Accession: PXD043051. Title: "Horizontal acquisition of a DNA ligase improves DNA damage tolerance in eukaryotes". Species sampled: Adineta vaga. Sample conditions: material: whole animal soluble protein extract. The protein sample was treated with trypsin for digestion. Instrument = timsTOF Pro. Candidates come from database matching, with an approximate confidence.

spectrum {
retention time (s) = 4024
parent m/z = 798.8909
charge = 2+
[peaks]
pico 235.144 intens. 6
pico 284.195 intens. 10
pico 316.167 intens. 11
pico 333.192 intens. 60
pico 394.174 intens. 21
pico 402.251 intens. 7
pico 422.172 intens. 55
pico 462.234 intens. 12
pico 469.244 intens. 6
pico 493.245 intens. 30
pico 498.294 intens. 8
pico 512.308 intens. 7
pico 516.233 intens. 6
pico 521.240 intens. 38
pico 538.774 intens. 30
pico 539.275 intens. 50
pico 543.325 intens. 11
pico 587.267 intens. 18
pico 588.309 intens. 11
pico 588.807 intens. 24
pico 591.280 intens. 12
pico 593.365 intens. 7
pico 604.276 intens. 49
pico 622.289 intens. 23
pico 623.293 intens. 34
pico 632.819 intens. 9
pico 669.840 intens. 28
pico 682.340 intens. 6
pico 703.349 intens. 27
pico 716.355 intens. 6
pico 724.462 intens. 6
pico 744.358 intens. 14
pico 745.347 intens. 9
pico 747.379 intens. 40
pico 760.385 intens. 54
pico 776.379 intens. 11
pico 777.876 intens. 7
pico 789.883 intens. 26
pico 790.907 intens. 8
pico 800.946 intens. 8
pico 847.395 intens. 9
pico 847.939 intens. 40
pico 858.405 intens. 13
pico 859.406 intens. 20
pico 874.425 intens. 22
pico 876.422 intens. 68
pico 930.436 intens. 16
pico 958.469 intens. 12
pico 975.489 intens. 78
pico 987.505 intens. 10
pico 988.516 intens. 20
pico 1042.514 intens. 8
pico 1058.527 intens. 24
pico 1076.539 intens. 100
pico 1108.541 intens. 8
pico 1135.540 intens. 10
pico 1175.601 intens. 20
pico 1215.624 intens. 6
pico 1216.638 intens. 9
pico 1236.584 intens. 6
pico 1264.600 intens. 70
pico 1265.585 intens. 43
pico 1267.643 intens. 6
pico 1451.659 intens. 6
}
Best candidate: [-17.0265]-QFYVTVEREEWK (prob. 0.99)
PTMs: cyclisation to pyroglutamate on the N-terminus | Monoisotopic mass: 1595.7620 Da | Backbone bonds with an ion: 9 of 11 | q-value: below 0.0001 | Order taken from the database: Q1-F2, W11-K12
Marked peaks:
333.192: y2
462.234: y3
591.280: y4
747.379: y5
876.422: y6
975.489: y7
1076.539: y8
538.774: y8^2+
1175.601: y9
588.309: y9^2+
669.840: y10^2+
422.172: b3
521.240: b4
622.289: b5
1135.540: b9
1264.600: b10
316.167: y2-17
858.405: y6-18
958.469: y7-17
1058.527: y8-18
604.276: b5-18
703.349: b6-18
394.174: a3
493.245: a4
1236.584: a10
789.883: p-18^2+